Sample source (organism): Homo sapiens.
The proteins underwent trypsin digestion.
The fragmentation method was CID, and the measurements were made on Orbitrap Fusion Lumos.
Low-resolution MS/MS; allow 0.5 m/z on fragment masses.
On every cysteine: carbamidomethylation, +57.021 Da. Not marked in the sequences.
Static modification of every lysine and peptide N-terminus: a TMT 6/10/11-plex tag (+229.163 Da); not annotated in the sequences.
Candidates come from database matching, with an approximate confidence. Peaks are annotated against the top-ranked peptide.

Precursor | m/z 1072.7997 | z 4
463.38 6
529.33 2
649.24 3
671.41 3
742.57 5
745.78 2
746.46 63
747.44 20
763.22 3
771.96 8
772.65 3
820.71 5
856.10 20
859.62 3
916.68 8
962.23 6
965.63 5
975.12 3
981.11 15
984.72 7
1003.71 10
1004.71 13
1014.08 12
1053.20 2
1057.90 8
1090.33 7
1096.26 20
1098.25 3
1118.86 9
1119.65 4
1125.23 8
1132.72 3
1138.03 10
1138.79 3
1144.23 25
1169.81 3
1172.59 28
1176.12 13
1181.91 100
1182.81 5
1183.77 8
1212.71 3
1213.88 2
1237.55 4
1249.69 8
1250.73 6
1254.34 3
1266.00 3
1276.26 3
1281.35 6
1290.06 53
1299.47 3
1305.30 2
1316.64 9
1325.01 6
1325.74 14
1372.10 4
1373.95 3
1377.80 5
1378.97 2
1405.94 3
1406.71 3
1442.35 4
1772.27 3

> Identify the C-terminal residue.
Lysine, written K.

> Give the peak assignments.
y2 +SK	463.38
y4 +PW	746.46
y5 +L	859.62
y6 +G	916.68
y7 +S	1003.71
y8 +D	1118.86
y9 +M	1249.69
y11 +GV	1405.94
y12²⁺ +H	771.96
y14²⁺ +AP	856.10
y21²⁺	1237.55
y22²⁺ +G	1266.00
b3 +LGE	529.33
b5 +AA	671.41
b6 +A	742.57
b8 +LE	984.72
b10 +NN	1212.71
b22²⁺	1183.77
b24²⁺ +PD	1290.06
b26²⁺ +AP	1373.95
b27²⁺ +H	1442.35
b28³⁺ +G	981.11
b29³⁺ +V	1014.08
b31³⁺ +MD	1096.26
b32³⁺ +S	1125.23
b33³⁺ +G	1144.23
b34²⁺ +L	1772.27
b34³⁺	1181.91
y23²⁺ or b25-H2O²⁺	1316.64
y4 iso1	747.44
b10 iso1	1213.88
y9 iso1	1250.73

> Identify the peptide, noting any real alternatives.
LGEAAALENNTGSEATGPSRPLPDAPHGVMDSGLPWSK [99%]

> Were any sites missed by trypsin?
The peptide contains none.